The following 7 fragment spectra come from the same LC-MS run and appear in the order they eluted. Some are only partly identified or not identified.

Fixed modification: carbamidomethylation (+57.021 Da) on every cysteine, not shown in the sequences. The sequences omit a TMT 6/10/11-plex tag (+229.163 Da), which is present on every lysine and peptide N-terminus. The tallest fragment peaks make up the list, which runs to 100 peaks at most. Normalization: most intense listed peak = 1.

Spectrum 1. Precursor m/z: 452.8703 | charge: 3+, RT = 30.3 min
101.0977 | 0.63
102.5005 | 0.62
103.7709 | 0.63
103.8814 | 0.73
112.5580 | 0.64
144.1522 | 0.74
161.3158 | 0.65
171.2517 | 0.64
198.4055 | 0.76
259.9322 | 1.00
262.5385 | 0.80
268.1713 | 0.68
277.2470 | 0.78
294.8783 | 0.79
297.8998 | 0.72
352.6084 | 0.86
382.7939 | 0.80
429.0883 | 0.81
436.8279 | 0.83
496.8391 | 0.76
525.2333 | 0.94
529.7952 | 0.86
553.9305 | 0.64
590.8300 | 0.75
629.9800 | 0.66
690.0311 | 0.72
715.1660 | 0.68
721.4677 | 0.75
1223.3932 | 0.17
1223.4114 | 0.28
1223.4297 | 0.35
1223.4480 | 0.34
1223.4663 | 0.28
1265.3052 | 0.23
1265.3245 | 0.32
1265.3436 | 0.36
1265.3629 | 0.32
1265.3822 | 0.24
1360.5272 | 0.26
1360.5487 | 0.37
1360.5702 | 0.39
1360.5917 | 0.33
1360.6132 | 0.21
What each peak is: none made
First choice: no peptide assigned

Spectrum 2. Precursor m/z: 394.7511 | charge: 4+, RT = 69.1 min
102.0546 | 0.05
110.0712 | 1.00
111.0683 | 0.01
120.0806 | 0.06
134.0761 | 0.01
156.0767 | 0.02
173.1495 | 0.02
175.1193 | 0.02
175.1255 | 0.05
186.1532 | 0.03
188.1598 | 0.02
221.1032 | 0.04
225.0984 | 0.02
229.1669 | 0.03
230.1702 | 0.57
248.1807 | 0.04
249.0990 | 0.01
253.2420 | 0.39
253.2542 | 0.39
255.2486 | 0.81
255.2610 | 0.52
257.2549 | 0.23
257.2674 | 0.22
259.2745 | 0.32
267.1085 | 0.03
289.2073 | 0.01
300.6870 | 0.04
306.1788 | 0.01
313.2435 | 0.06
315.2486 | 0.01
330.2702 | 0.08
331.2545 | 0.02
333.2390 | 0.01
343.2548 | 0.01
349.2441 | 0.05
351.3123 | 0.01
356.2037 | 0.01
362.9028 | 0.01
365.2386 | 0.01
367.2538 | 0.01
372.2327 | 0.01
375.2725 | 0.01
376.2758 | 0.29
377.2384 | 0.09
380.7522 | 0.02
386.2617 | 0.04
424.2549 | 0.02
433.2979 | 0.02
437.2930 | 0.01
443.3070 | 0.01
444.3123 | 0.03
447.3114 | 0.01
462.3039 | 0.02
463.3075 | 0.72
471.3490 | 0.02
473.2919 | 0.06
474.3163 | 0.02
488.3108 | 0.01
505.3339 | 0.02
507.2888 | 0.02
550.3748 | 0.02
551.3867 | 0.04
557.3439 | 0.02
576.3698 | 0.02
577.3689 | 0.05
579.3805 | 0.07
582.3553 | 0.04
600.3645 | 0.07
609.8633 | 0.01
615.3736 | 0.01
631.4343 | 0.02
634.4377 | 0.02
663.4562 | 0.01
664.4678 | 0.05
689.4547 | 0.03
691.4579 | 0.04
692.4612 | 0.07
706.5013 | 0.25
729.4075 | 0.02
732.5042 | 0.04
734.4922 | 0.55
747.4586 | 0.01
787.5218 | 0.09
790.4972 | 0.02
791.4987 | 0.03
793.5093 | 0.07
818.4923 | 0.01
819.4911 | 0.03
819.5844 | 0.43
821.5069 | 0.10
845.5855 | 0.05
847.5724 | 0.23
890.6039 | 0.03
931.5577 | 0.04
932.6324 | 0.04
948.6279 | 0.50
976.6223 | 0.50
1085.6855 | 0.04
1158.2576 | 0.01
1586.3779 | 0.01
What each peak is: y1 376.2758, y2 463.3075, y3 600.3645, y3^2+ 300.6870, y4 729.4075, b1 377.2384, b2 734.4922, b3 847.5724, b4 976.6223, b5^2+ 557.3439, y3-H2O 582.3553, y4-H2O^2+ 356.2037, a1 349.2441, a2 706.5013, a3 819.5844, a4 948.6279, int. HS 225.0984, int. EH-H2O 249.0990, int. EH 267.1085, int. KL 471.3490, imm E 102.0546, imm H 110.0712, imm F 120.0806, intact tag 230.1702
First choice: FKLEHSK
Reliability: 95%

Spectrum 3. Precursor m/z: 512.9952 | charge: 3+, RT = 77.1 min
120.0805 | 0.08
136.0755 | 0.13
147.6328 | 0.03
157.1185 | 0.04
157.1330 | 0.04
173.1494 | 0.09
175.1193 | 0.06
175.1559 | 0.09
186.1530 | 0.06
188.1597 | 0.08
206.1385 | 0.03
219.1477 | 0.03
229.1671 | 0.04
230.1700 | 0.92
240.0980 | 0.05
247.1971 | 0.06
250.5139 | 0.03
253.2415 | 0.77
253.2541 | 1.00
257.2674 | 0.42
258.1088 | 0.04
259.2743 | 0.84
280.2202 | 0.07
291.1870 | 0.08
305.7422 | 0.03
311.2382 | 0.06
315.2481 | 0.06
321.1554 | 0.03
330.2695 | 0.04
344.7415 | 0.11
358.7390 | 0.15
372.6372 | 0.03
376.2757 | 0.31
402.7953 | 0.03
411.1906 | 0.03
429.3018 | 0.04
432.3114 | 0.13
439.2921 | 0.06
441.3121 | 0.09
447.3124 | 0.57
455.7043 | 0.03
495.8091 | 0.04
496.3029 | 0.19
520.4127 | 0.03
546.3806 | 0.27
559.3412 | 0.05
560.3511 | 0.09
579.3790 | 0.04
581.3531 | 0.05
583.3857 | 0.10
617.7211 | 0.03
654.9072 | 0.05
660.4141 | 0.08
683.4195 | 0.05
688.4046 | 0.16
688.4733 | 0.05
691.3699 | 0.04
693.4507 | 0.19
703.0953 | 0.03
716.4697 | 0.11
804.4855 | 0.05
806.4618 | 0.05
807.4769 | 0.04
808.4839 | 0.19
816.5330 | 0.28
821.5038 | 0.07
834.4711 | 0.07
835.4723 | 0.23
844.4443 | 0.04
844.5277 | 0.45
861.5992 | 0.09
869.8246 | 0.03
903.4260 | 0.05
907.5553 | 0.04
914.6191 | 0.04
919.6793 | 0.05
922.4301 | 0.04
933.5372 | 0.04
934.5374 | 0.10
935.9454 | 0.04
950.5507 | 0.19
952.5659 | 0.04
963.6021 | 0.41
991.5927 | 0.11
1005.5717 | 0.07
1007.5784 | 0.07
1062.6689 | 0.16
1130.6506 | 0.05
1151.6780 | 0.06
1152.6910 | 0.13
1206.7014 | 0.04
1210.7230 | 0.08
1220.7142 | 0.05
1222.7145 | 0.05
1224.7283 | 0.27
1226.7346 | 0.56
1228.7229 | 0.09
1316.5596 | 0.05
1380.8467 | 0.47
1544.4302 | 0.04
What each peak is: y1 376.2757, y2 447.3124, y3 546.3806, y4 693.4507, y5 821.5038, y6 950.5507, b2 716.4697, b2^2+ 358.7390, b3 844.5277, b4 991.5927, b4^2+ 496.3029, b6^2+ 581.3531, y2-H2O 429.3018, y5-NH3 804.4855, a2 688.4733, a3 816.5330, a4 963.6021, imm F 120.0805, intact tag 230.1700
First choice: KEQFVAK
Reliability: 95%

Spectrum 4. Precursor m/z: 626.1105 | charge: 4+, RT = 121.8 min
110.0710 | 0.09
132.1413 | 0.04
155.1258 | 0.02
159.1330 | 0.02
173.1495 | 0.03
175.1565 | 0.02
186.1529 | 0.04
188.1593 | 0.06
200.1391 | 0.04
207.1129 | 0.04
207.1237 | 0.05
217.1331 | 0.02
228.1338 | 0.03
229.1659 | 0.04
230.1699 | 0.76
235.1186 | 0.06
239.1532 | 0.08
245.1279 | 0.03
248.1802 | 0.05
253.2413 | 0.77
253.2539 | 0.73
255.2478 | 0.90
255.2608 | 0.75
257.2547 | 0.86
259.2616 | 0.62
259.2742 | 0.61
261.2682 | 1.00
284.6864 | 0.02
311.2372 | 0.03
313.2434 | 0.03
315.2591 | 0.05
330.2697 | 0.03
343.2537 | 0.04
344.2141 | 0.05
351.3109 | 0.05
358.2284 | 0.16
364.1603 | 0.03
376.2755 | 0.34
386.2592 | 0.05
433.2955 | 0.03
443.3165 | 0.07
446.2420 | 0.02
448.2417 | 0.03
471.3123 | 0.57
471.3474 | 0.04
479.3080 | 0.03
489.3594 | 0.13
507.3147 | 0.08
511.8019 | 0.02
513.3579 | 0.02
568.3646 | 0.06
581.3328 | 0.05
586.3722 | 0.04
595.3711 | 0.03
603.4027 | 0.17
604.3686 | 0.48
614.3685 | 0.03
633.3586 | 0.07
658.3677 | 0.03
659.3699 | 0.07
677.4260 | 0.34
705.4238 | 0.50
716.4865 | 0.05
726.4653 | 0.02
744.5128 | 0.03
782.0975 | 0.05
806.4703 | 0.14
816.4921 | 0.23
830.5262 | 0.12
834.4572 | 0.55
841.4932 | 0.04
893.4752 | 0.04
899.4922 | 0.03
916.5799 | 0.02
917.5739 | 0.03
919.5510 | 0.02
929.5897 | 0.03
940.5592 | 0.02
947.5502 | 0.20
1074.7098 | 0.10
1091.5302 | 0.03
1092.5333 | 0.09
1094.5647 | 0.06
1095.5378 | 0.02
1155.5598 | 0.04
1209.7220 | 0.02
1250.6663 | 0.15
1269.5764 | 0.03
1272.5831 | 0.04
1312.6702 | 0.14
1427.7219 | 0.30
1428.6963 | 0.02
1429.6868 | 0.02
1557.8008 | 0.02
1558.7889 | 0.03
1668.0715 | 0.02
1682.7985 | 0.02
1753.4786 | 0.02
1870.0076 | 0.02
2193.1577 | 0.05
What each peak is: y1 376.2755, y2 507.3147, y3 604.3686, y5 1074.7098, y6^2+ 595.3711, b1 344.2141, b3 816.4921, b8 1427.7219, b10^3+ 633.3586, y6-H2O^2+ 586.3722, y10-H2O^2+ 834.4572, intact tag 230.1699
First choice: NKDFSFDDLKPMK
Reliability: 80%
Probable co-eluting peptide: QIPHELVNINLK, charge 3, m/z 626.05; its peaks: b2 471.3123, y2 489.3594, b3 568.3646, y3 603.4027, b4 705.4238, y4 716.4865, y5 830.5262, b6 947.5502

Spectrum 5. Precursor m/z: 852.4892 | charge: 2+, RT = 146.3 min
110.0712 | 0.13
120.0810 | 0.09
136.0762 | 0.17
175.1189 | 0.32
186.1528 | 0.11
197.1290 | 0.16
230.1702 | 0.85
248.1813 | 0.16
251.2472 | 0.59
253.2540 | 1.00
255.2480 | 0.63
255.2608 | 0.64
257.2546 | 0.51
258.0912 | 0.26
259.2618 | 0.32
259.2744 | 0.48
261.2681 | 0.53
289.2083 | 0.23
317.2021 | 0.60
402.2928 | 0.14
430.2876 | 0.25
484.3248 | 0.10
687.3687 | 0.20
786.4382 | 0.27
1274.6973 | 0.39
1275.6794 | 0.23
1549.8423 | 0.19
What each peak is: y1 175.1189, y4 484.3248, y11 1274.6973, b1 317.2021, b2 430.2876, b4 687.3687, b5 786.4382, a1 289.2083, a2 402.2928, imm Y 136.0762, intact tag 230.1702
First choice: SLPCVITGYPVLR
Reliability: 95%

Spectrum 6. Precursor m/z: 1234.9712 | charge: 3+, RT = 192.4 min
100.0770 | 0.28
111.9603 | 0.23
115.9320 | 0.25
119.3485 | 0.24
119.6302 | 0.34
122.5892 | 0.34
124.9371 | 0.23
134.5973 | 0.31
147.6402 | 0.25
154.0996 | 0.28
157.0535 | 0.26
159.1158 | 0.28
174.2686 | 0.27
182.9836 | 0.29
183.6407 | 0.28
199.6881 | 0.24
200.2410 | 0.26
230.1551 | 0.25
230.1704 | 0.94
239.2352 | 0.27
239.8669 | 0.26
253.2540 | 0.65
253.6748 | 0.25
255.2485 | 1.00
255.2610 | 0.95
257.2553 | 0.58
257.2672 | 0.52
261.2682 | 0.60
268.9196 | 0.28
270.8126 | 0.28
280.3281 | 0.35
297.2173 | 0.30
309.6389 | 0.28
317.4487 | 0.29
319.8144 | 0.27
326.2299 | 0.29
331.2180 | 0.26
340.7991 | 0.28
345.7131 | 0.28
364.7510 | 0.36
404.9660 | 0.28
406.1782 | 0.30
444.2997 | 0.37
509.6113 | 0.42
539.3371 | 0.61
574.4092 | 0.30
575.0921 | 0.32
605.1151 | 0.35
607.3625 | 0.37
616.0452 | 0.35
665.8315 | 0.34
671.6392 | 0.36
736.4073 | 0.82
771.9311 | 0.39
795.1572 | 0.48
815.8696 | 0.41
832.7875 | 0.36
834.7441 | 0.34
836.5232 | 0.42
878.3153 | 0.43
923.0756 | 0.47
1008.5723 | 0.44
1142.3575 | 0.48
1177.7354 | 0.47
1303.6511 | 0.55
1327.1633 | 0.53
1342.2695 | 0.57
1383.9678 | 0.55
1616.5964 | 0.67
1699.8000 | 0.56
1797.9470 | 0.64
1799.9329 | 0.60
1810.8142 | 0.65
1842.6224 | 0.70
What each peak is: none made
First choice: unidentified

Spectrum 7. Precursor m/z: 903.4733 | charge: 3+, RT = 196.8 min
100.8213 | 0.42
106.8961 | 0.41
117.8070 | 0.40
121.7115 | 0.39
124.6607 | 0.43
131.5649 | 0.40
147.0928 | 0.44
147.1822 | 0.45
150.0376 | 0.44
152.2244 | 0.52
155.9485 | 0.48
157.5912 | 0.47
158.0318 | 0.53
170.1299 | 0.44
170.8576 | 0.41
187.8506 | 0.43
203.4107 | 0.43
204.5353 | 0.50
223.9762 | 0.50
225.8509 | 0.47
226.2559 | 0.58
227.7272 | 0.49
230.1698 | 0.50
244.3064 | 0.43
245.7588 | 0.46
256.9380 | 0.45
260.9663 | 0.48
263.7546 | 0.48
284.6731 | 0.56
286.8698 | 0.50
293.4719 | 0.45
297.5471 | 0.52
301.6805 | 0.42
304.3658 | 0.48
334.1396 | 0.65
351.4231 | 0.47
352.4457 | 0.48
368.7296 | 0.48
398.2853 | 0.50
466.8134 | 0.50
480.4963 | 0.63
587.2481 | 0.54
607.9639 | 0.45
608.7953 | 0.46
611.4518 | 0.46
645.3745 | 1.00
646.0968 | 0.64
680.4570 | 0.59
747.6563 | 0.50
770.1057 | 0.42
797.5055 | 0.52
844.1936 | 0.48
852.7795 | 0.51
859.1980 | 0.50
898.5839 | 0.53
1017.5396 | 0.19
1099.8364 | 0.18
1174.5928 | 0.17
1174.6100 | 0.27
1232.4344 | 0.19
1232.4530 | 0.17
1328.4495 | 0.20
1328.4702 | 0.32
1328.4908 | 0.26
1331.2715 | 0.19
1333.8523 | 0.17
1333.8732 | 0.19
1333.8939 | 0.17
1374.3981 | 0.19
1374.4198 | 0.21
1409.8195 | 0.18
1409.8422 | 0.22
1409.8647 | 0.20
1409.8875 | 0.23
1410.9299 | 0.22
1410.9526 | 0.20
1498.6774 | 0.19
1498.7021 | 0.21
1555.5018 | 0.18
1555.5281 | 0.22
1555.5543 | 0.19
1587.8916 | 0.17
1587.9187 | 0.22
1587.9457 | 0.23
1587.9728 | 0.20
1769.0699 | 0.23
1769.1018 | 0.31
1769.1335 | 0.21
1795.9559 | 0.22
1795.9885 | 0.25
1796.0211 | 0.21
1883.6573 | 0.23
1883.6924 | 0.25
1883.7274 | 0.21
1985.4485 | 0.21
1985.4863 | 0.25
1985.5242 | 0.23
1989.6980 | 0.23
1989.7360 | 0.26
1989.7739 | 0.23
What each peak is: none made
First choice: no reliable match

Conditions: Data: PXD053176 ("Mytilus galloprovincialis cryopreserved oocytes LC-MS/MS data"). Taxonomy: Mytilus galloprovincialis. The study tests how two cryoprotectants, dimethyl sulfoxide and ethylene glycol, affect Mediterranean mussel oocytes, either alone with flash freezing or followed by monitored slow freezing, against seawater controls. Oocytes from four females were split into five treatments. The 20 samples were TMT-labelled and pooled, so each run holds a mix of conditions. The sample: material: oocytes; multiplexed conditions: seawater control, DMSO 1.5 M, ethylene glycol 1.5 M, each cryoprotectant with flash freezing or monitored slow freezing; fraction: 7. The peptides come from proteins digested with trypsin. The experiment used LTQ Orbitrap Elite as its mass spectrometer.